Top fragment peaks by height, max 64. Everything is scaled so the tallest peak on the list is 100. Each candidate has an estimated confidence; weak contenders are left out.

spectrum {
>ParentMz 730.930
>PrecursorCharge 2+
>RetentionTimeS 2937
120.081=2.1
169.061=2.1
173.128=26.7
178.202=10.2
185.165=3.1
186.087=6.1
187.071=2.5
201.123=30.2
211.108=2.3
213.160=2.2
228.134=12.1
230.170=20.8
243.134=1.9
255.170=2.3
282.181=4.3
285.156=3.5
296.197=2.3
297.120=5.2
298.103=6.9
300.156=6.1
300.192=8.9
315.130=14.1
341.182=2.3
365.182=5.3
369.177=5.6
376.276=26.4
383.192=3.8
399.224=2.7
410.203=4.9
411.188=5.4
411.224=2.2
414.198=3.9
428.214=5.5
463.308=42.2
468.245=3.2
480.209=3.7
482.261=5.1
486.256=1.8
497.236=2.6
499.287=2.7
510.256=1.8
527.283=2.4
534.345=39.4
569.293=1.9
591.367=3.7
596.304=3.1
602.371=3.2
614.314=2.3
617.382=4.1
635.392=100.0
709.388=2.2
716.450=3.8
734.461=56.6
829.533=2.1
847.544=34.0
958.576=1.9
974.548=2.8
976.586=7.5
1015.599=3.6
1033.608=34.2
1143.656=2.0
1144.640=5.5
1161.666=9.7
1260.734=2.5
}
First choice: SLVQGELVTASK[+229.1629]
Match confidence: 0.99
Mods: a TMT 6/10/11-plex tag on K12 | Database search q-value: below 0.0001 | From protein: Alpha-adducin (Add1, Q9QYC0) | Protein positions: 532-543 | Measured neutral mass: 1459.845 Da | Order taken from the database: S1-L2
Labelled peaks: internal-GE-H2O 169.061; a2 173.128; internal-LV-CO 185.165; internal-QG 186.087; internal-GE 187.071; b2 201.123; internal-LV 213.160; internal-VQ 228.134; whole tag 230.170; internal-EL 243.134; b3-H2O 282.181; internal-VQG 285.156; internal-QGE-H2O 297.120; internal-GEL 300.156; b3 300.192; internal-QGE 315.130; y1 376.276; internal-GELV 399.224; b4-NH3 411.224; internal-VQGE 414.198; internal-QGEL 428.214; y2 463.308; b5-NH3 468.245; y3 534.345; b6-H2O 596.304; b6 614.314; y4-H2O 617.382; y4 635.392; b7-H2O 709.388; y5-H2O 716.450; y5 734.461; y6-H2O 829.533; y6 847.544; y7-H2O 958.576; y7 976.586; y8-H2O 1015.599; y8 1033.608; y9-H2O 1143.656; y9-NH3 1144.640; y9 1161.666; y10 1260.734

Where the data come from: The specimen is from Mus musculus. The sample: run type: fraction series; material: liver; genotype: Hlcs floxed; time: 24 h fasted; tmt mix: eGFP-injected control and iCre-injected Hlcs liver knockout; fraction: 17. The sample was digested using trypsin. Spectra from Orbitrap Fusion Lumos, fragmentation method HCD.